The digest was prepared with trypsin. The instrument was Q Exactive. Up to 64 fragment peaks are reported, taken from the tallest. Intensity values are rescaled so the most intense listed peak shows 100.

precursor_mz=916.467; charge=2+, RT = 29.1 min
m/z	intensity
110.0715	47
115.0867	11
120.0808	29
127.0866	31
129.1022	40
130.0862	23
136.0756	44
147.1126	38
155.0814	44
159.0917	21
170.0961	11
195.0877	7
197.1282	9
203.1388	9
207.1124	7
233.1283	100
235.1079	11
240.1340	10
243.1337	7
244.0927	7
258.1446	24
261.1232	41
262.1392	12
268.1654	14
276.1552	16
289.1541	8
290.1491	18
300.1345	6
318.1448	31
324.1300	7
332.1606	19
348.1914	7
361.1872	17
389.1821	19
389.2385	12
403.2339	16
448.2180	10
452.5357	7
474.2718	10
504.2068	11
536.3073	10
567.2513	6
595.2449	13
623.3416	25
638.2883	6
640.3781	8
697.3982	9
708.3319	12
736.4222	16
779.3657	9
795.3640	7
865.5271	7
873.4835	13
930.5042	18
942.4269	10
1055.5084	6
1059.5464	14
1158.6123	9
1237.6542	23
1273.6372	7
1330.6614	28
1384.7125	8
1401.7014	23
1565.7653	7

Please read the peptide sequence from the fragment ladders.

Precursor m/z = 916.467, charge = 2+, neutral mass = 1830.919 Da.

y ions: C-terminus first, starting mass water plus a proton (19.018):
y1 147.1126: +128.0948 = K
y2 276.1552: +129.0426 = E
y3 389.2385: +113.0833 = L/I
y4 536.3073: +147.0688 = F
y5 623.3416: +87.0343 = S
y6 736.4222: +113.0806 = L/I
y7 873.4835: +137.0613 = H
y8 930.5042: +57.0207 = G
y9 1059.5464: +129.0422 = E
y10 1158.6123: +99.0659 = V
y11 1273.6372: +115.0249 = D
y12 1330.6614: +57.0242 = G
y13 1401.7014: +71.0400 = A
Between the last y ion and the whole peptide (MH+): 430.23 = an unread stretch

That gives {430.23}AGDVEGHLSFLEK; these steps do not settle the rest. Each L may be isoleucine.

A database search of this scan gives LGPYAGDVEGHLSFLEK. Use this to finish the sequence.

The gap of 430.23 is LGPY, calculated 430.222.
Its calculated mass is 1830.915 Da, and the precursor gives 1830.919.

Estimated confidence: 0.99
Fragment matches: 110.0715 [immonium H], 136.0756 [immonium Y], 129.1022 [y_1-H2O], 147.1126 [y_1], 318.1448 [int(GPY)], 120.0808 [immonium F], 1330.6614 [y_12], 623.3416 [y_5], 258.1446 [y_2-H2O], 1401.7014 [y_13], 130.0862 [y_1-NH3], 389.1821 [int(GPYA)], 332.1606 [int(PYA)], 930.5042 [y_8], 736.4222 [y_6], 276.1552 [y_2], 1059.5464 [y_9], 268.1654 [b_3], 873.4835 [y_7], 389.2385 [y_3], 504.2068 [int(PYAGD)], 536.3073 [y_4], 1158.6123 [y_10], 324.1300 [int(EGH)], 1273.6372 [y_11], 348.1914 [int(LSF)], 244.0927 [int(AGD)]